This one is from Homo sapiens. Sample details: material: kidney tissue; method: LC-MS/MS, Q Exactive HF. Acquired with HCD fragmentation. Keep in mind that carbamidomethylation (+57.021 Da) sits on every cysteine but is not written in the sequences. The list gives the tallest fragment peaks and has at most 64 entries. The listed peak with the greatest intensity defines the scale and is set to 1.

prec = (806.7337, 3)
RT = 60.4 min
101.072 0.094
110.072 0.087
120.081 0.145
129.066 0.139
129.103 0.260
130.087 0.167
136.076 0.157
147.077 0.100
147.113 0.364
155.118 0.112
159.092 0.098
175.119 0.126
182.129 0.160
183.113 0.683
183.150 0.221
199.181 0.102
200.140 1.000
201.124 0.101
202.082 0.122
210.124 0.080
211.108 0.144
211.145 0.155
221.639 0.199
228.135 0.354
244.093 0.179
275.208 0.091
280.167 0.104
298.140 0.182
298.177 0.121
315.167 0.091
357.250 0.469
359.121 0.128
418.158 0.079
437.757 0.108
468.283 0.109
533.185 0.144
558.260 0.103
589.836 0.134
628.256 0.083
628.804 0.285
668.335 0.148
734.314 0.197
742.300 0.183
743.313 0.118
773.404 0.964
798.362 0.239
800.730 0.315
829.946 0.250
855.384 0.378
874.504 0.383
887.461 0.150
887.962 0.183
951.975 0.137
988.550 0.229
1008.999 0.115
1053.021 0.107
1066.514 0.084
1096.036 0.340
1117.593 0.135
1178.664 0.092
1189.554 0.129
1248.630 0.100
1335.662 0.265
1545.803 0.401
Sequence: QVSSNEDLPISMENPYKEPLK - 99%
Chemical formula: C105H168N26O37S
Intensity explained: 79%
Bond coverage: 14 of 20
Neutral mass: 2417.179 Da
Order taken from the database: Q1-V2, P9-I10, P15-E18, P19-L20
Peaks accounted for:
y1 +K: 147.113
y3 +PL: 357.250
y7: 874.504
y7++: 437.757
y8 +N: 988.550
y9 +E: 1117.593
y10 +M: 1248.630
y11 +S: 1335.662
y11++: 668.335
y13 +PI: 1545.803
y13++: 773.404
y14++ +L: 829.946
y15++ +D: 887.461
y16++ +E: 951.975
y17++ +N: 1008.999
y19++ +SS: 1096.036
b2 +QV: 228.135
b3 +S: 315.167
y1-H2O: 129.103
y1-NH3: 130.087
y4-H2O: 468.283
b2-H2O: 210.124
b2-NH3: 211.108
b3-NH3: 298.140
b6-NH3: 628.256
b7-H2O: 742.300
b8-H2O: 855.384
b10-NH3: 1066.514
a1: 101.072
a2: 200.140
precursor-H2O+++: 800.730
int IS-H2O: 183.113
int LP-CO: 183.150
int IS: 201.124
int SN: 202.082
int LP: 211.145
int NE: 244.093
int PIS-H2O: 280.167
int PIS: 298.177
int NED: 359.121
int SSNE: 418.158
int PISME: 558.260
imm. Y: 136.076
y15++ iso1: 887.962